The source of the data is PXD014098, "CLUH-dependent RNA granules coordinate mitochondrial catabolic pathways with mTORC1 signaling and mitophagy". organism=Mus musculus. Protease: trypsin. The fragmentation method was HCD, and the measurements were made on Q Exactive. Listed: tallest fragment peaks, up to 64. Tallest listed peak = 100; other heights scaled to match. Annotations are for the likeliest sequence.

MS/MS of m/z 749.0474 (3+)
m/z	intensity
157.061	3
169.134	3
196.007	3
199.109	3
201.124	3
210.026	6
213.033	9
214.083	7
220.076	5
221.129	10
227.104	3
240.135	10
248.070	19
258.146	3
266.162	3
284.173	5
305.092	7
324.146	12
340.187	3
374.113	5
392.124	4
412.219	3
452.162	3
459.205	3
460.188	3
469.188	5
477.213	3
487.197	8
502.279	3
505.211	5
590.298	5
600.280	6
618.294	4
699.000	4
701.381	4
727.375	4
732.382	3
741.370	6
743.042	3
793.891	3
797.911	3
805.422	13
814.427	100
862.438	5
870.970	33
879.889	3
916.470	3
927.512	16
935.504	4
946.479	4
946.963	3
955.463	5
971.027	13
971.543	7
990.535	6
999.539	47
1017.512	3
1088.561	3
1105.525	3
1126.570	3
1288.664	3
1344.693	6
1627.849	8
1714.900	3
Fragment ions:
284.17	y2 +HK
502.28	y4 +FA
1017.51	y8
1088.56	y9 +A
1288.66	y11 +SL
701.38	y12++ +L
1627.85	y14 +PE
814.43	y14++
870.97	y15++ +L
927.51	y16++ +L
971.03	y17++ +S
999.54	y18++ +G
248.07	b2 +SC(cam)
305.09	b3 +G
392.12	b4 +S
505.21	b5 +L
618.29	b6 +L
266.16	y2-H2O
805.42	y14-H2O++
990.54	y18-H2O++
374.11	b4-H2O
487.20	b5-H2O
600.28	b6-H2O
220.08	a2
477.21	a5
590.30	a6
743.04	precursor-H2O+++
199.11	internal PE-CO
201.12	internal SL
227.10	internal PE
240.14	internal GSL-H2O
258.15	internal GSL
340.19	internal LPE
Putative peptide: SC(cam)GSLLPELSLAERTEFAHK
Match confidence: 0.99
Alternatives: none close
Mods: carbamidomethylation on C2; Formula: C97H157N27O32S; Precursor error: -0.2 ppm; Explained intensity: 72%; Backbone bonds with an ion: 11 of 19; Source protein: Leucine-rich PPR motif-containing protein, mitochondrial (Lrpprc, Q6PB66); Location: 128-147; Organism: Mus musculus